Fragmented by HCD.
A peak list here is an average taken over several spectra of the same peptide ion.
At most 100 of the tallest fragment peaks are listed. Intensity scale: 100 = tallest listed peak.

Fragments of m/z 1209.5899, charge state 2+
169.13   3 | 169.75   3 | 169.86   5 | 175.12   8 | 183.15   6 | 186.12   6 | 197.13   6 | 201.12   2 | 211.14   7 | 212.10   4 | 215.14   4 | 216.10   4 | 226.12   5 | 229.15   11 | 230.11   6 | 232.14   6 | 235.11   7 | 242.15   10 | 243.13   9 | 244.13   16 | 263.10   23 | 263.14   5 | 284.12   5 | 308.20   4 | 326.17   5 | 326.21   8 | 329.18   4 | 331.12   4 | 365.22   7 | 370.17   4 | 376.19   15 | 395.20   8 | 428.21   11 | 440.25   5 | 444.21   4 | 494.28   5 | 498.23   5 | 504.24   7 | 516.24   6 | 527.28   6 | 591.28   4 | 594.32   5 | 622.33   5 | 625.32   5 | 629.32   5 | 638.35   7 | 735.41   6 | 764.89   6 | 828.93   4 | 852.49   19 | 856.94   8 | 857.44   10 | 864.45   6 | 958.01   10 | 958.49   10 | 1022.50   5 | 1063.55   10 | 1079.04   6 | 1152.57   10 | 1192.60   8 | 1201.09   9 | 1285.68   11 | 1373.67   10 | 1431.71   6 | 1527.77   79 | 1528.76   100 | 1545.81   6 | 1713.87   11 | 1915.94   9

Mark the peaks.
y1 +R 175.12, y2 +G 232.14, y3 +Y 395.20, y4 +V 494.28, y5 +Q 622.33, y6 +L 735.41, y7 +E 864.45, y9 +AQ 1063.55, y11 +YF 1373.67, y13 +PG 1527.77, y15++ +GK 856.94, b2 +DF 263.10, b3 +L 376.19, b4 +Q 504.24, b5 +S 591.28, y10-H2O 1192.60, a2 235.11, prec-NH3++ 1201.09, int(LQS) 329.18, int(QSD) 331.12, int(LQSD) 444.21, y15++ 13C 857.44, y13 13C 1528.76

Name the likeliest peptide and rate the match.
DFLQSDGKPGYFAQELQVYGR
Probability correct: 99%